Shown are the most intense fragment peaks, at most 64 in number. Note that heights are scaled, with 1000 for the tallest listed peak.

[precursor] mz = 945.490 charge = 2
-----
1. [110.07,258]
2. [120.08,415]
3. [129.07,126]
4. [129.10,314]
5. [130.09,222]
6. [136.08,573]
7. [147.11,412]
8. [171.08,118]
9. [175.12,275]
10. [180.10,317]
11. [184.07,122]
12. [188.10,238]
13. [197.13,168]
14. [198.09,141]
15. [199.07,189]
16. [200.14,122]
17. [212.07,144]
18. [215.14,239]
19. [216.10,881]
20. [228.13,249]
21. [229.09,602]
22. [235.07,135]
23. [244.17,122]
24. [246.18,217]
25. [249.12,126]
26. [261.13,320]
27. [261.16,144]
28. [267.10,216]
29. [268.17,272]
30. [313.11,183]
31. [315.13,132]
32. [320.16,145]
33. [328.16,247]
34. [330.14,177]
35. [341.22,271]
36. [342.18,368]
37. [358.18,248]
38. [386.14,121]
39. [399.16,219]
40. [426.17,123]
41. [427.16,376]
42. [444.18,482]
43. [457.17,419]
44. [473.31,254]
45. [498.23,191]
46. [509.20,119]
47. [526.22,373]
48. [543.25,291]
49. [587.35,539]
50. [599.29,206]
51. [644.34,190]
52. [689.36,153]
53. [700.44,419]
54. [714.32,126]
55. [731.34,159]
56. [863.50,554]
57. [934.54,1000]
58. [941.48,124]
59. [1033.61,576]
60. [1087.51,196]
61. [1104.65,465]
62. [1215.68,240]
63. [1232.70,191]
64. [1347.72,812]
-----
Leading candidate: NTNNVDQAVAYINNLVK
Match probability: 0.99
Alternatives: none
Intensity explained: 65%
Bond coverage: 14 of 16
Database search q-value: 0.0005
Residues whose order the peaks leave open: N1-T2, N14-L15
Interpreted peaks:
129.10: y1-H2O
130.09: y1-NH3
136.08: imm Y
147.11: y1
188.10: a2
198.09: b2-H2O
199.07: b2-NH3
200.14: internal IN-CO
216.10: b2
228.13: internal IN
229.09: internal NN
246.18: y2
313.11: b3-NH3
315.13: internal DQA
328.16: internal NNV
330.14: b3
342.18: internal INN
426.17: b4-H2O
427.16: b4-NH3
444.18: b4
473.31: y4
526.22: b5-NH3
543.25: b5
587.35: y5
700.44: y6
863.50: y7
934.54: y8
1033.61: y9
1104.65: y10
1215.68: y11-NH3
1232.70: y11
1347.72: y12

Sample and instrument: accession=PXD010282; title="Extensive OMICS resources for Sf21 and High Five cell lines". The study's record names Spodoptera frugiperda and Trichoplusia ni. The sample: strain: Sf21; material: cells; extract: tryptic peptides, high pH reversed-phase prefractionated; method: MaxQuant Andromeda peak list, HCD FTMS. Enzymatic digestion was performed using trypsin. Note that fragments of known charge are reported as if singly charged.